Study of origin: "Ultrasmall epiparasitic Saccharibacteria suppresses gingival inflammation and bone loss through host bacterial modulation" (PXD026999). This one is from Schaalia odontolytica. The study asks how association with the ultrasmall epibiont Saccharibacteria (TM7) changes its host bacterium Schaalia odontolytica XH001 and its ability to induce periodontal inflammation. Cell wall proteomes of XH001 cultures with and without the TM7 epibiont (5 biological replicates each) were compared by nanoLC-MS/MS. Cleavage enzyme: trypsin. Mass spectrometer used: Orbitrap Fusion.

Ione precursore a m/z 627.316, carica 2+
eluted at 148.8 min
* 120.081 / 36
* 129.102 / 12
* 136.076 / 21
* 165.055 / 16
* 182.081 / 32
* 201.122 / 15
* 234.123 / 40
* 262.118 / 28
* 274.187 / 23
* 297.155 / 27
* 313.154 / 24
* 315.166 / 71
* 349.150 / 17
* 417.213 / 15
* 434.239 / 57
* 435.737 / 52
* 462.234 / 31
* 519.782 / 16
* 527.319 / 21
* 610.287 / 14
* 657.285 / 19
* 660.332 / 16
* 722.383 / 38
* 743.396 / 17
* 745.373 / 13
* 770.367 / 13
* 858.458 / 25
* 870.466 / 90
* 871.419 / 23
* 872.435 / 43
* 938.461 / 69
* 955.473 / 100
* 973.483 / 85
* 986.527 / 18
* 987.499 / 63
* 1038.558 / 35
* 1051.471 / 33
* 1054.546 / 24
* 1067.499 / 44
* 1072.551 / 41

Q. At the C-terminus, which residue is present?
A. That is tyrosine (Y).

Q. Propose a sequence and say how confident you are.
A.
#1 KGDLISEETVY - 99%

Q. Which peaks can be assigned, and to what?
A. 136.076 imm. Y, 182.081 y1+, 527.319 b5+, 743.396 b7+, 872.435 b8+, 955.473 b9-H2O+, 973.483 b9+, 1054.546 b10-H2O+, 1072.551 b10+

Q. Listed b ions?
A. b5, b7, b8, b9 and b10.